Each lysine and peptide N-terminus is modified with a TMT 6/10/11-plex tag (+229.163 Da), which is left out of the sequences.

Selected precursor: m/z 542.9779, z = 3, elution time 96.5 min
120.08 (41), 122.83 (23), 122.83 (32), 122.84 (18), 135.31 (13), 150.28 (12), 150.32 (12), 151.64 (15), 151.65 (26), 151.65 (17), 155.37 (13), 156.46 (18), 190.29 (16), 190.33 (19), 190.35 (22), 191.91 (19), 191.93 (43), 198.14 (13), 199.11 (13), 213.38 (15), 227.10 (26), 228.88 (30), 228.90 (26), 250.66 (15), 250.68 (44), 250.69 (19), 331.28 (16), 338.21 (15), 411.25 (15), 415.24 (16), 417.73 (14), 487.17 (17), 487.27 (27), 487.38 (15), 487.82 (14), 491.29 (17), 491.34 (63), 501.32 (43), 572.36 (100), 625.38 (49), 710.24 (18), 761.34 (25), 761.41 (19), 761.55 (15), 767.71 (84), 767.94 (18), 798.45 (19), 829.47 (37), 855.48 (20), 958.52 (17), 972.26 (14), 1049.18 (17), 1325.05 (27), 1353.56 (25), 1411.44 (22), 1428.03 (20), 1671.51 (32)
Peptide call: TLGAPEGFTIHVR (0.99)
Monoisotopic mass: 1625.9092 Da | Intensity explained: 25% | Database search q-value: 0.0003 | Organism: Lacticaseibacillus rhamnosus | Residues whose order the peaks leave open: T1-G3, T9-I10, H11-R13
Explained peaks:
572.36  b4
625.38  y5
501.32  b3
120.08  F immonium
829.47  y7
855.48  b7
798.45  b6
958.52  y8
415.24  y7^2
411.25  y3

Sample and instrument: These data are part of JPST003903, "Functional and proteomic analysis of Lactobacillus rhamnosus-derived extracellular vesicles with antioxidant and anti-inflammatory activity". Species: Lacticaseibacillus rhamnosus. The study compares the proteomes of naturally secreted extracellular vesicles (EVs) and artificially generated cell-derived vesicles (CDVs) from a water kefir isolate of Lactobacillus rhamnosus. The vesicle types were also compared in antioxidant and anti-inflammatory cell assays. Six samples were TMT 6-plex labelled and pooled into one LC-MS/MS run. Experimental condition: strain: BS-Pro-8 (KCTC 15876BP); material: bacterial vesicles (extracellular vesicles and cell-derived vesicles, pooled); method: TMT 6-plex, nano-LC C18, Orbitrap Exploris 480; tmt channels: extracellular vesicles and cell-derived vesicles. Protease used: trypsin. Acquired with HCD fragmentation.